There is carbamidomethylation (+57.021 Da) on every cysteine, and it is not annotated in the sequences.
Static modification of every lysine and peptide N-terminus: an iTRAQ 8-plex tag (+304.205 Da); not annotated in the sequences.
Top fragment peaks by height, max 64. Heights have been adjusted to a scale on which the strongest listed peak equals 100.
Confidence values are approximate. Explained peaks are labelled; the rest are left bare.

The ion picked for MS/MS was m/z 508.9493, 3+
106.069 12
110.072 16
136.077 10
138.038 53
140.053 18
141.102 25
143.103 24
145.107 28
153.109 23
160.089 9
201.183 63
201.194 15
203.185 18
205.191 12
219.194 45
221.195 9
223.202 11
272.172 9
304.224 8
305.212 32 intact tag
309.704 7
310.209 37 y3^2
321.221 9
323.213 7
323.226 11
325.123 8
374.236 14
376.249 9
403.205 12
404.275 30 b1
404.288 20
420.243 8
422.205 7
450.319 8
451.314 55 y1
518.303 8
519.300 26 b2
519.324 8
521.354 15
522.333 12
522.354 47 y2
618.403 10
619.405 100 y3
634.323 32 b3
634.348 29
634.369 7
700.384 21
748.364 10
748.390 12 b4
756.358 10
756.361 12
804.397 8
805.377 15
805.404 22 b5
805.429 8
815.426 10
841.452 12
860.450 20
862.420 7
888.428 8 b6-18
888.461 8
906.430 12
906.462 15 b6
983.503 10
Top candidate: VDDNGTPAK
How sure: 99%
Chemical formula: C51[13C]14H109N17[15N]2O22
Calculated monoisotopic mass: 1523.8405 Da
Share of listed intensity explained: 35%
Backbone bonds with an ion: 8 of 8
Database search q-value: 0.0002
Neutral mass: 1523.826 Da
Residues whose order the peaks leave open: none

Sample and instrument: The sample is from Arachis hypogaea. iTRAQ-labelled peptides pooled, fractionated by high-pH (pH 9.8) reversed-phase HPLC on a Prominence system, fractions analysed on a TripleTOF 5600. The protease here was trypsin. Acquisition instrument: TripleTOF 5600.